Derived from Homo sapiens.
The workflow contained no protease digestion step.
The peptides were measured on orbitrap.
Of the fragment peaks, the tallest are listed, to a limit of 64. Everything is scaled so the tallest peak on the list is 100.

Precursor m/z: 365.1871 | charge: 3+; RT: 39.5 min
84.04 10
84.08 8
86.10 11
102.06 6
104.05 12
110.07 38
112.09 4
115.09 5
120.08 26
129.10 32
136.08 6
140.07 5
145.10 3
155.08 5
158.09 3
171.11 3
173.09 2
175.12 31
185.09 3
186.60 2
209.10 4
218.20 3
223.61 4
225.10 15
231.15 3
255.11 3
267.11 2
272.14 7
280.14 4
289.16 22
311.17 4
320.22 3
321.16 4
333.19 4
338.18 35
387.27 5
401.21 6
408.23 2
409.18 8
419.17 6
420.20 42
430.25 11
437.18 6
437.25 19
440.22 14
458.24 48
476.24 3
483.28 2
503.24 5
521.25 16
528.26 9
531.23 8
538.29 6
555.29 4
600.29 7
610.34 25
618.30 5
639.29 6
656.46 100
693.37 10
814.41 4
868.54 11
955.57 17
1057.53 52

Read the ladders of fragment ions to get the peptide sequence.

The precursor, m/z 365.1871 with charge state 3+, has neutral mass 1092.539 Da.

y ladder from the C-terminus, baseline water + proton = 19.018:
y1 175.12: +156.10 = R
y2 338.18: +163.06 = Y
y3 437.25: +99.07 = V
y4 538.29: +101.04 = T
y6 814.41: +276.12 = a gap that may be E + F (this step gives no order)
Last y ion to MH+: 279.14 = residues left unassigned

For the b series, read from the N-terminus and start from a proton (1.007):
b ion 280.14: +279.13 = residues left unassigned
b ion 409.18: +129.04 = E

Given the precursor mass, the b ion at 409.18 and the y ion at 538.29 break bonds that are 147.08 apart: F

These singly charged ions give only part of the sequence: {279.13}EFTVYR.

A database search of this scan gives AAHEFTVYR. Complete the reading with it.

279.13: AAH, 279.133 by calculation
Total: 1092.535 Da calculated, 1092.539 Da from the precursor.

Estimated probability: 0.99
Marked peaks:
84.04: E-H2O immonium
102.06: E immonium
110.07: H immonium
112.09: R-NH3 immonium
115.09: a2
120.08: F immonium
136.08: Y immonium
158.09: y1-NH3
175.12: y1
280.14: b3
321.16: y2-NH3
338.18: y2
409.18: b4
437.25: y3
476.24: y7²⁺
503.24: y8-NH3²⁺
538.29: y4
639.29: b6-H2O
814.41: y6